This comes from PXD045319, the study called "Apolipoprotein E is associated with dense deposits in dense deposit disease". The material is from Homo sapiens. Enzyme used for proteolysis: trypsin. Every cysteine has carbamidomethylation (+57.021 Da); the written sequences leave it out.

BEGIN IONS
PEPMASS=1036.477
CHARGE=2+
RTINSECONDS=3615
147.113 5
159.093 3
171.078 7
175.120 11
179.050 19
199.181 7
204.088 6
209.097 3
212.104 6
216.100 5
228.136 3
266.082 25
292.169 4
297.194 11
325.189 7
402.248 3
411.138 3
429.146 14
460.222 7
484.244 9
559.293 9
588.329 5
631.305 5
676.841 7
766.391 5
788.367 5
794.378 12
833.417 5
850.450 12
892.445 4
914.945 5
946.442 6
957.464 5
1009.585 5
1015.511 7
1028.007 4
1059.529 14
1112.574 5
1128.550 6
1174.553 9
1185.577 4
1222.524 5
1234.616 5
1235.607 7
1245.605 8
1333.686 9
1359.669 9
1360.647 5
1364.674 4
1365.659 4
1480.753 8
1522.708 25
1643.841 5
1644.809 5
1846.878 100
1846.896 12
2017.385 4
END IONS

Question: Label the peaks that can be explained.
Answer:
mz,ion
179.05,y1
266.08,y2
429.15,y3
1222.52,y10
292.17,b2
850.45,b7
1234.62,b11
1333.69,b12
1480.75,b13
411.14,y3-H2O
946.44,y16-NH3(2+)
833.42,b7-NH3
325.19,int. QVP
460.22,int. PFSQ
484.24,int. PTGEV
559.29,int. PFSQV

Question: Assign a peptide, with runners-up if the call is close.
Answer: YKPFSQVPTGEVFYYSC
Conf.: 0.99

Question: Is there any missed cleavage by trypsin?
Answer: None were missed.

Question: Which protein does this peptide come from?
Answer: Complement factor H-related protein 1 (CFHR1, Q03591), residues 39 to 55 (shared; other genes: 1).

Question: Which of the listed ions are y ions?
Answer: y1, y2, y3 and y10.